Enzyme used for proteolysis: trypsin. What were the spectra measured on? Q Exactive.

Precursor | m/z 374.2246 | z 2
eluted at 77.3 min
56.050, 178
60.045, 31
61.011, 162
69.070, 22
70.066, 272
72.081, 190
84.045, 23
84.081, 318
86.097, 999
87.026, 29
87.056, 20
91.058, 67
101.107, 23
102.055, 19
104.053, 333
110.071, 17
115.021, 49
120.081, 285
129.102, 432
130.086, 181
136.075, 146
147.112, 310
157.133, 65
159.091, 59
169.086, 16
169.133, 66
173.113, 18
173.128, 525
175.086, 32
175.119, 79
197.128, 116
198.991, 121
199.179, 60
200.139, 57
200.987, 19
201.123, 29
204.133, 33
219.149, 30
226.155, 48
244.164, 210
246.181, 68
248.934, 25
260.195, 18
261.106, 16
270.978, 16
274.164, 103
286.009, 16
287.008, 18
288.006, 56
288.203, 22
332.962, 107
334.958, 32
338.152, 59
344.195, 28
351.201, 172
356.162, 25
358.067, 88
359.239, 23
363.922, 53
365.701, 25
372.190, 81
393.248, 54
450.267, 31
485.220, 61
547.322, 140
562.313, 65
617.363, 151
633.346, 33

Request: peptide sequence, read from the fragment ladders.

Precursor m/z = 374.2246, charge = 2+, neutral mass = 746.435 Da.

We read the y series from the C-terminus, starting from water plus a proton (19.018):
y1 147.112: +128.094 = K
y2 204.133: +57.021 = G
y3 351.201: +147.068 = F
y4 450.267: +99.066 = V
y5 547.322: +97.055 = P
Going from the last y ion to the whole peptide (MH+): 200.12 = a gap that fits L/I + S, or T + V (order open)

These steps get as far as (200.12 Da)PVFGK, leaving the gaps open.

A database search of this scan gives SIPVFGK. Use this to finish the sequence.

SI weighs 200.116, for the gap of 200.12.
The whole peptide comes to 746.433 Da, against 746.435 measured.

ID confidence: strong
Peak annotations:
a(1)	60.045
Imm-P	70.066
Imm-V	72.081
Imm-K-NH3	84.081
Imm-L/I	86.097
Imm-K	101.107
Imm-F	120.081
y(1)-H2O	129.102
y(1)-NH3	130.086
y(1)	147.112
int. PV-CO	169.133
a(2)	173.128
int. PV	197.128
b(2)	201.123
y(2)	204.133
y(5)^2+	274.164
int. PVF	344.195
y(3)	351.201
y(4)	450.267
y(5)	547.322